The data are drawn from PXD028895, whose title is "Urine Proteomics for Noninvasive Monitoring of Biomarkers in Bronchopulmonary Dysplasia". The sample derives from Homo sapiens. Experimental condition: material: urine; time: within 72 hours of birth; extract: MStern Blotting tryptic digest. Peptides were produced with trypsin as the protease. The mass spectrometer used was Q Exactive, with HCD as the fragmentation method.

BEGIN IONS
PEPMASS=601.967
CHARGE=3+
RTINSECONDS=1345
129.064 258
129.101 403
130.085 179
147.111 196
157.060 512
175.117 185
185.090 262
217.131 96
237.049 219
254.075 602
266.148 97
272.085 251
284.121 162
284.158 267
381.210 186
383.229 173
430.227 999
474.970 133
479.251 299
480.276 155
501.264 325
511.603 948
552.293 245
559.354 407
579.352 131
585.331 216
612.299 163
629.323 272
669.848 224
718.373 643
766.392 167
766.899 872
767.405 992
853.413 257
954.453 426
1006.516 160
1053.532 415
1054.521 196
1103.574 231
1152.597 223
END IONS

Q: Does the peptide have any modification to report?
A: Yes, this peptide carries formylation on the N-terminus.

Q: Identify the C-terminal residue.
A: Residue: lysine (K).

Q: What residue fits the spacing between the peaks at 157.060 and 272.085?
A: The gap equals 115.025 and corresponds to aspartate (D), which has a residue mass of 115.027.

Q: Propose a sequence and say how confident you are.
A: (fo)-QDPPSVVVTSHQAPGEK
Confidence: highly likely, 85%
Alternative assignments: other (less likely, 15%)

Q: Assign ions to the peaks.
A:
  129.064 a1
  129.101 y1-H2O
  130.085 y1-NH3
  147.111 y1
  157.060 b1
  185.090 int(PS)
  254.075 b2-H2O
  266.148 int(PSV-H2O)
  272.085 b2
  284.121 int(PGE)
  284.158 int(PSV)
  381.210 int(PPSV)
  383.229 int(PSVV)
  430.227 y4
  479.251 y14^3+
  480.276 int(PPSVV)
  501.264 y5
  511.603 y15^3+
  612.299 y6-NH3
  629.323 y6
  669.848 y13^2+
  718.373 y14^2+
  766.392 y7
  766.899 y15^2+
  767.405 y15^2+ isotope
  853.413 y8
  954.453 y9
  1053.532 y10
  1152.597 y11